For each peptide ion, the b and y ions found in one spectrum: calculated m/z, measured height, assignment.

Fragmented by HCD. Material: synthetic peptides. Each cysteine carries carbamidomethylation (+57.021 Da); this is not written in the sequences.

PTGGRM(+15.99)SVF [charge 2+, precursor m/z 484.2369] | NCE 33
166.09 | 36.5 <y1>
199.11 | 32.4 <b2>
265.15 | 2.7 <y2>
308.65 | 2.7 <b6++>
352.16 | 21.6 <b7++>
401.70 | 9.5 <b8++>
469.25 | 1.4 <b5>
703.32 | 12.2 <b7>
712.34 | 5.4 <y6>
769.37 | 77.1 <y7>
802.39 | 10.8 <b8>
870.41 | 100.0 <y8>

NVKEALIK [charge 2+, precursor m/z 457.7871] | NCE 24
147.11 | 83.0 <y1>
214.12 | 46.0 <b2>
260.20 | 19.0 <y2>
342.21 | 2.0 <b3>
351.23 | 23.0 <y6++>
373.28 | 3.0 <y3>
400.77 | 43.0 <y7++>
444.32 | 12.0 <y4>
471.26 | 6.0 <b4>
542.29 | 6.0 <b5>
573.36 | 30.0 <y5>
655.38 | 25.0 <b6>
701.46 | 100.0 <y6>
768.46 | 16.0 <b7>
800.52 | 5.0 <y7>

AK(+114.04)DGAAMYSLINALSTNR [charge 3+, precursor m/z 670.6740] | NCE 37
175.12 | 27.0 <y1>
390.21 | 14.0 <y3>
477.24 | 58.0 <y4>
557.27 | 10.0 <b5>
590.33 | 50.0 <y5>
628.30 | 32.0 <b6>
661.36 | 37.0 <y6>
759.35 | 39.0 <b7>
775.41 | 100.0 <y7>
888.49 | 53.0 <y8>
922.41 | 8.0 <b8>
1001.57 | 13.0 <y9>
1009.44 | 14.0 <b9>
1088.61 | 11.0 <y10>
1122.52 | 11.0 <b10>
1251.67 | 9.0 <y11>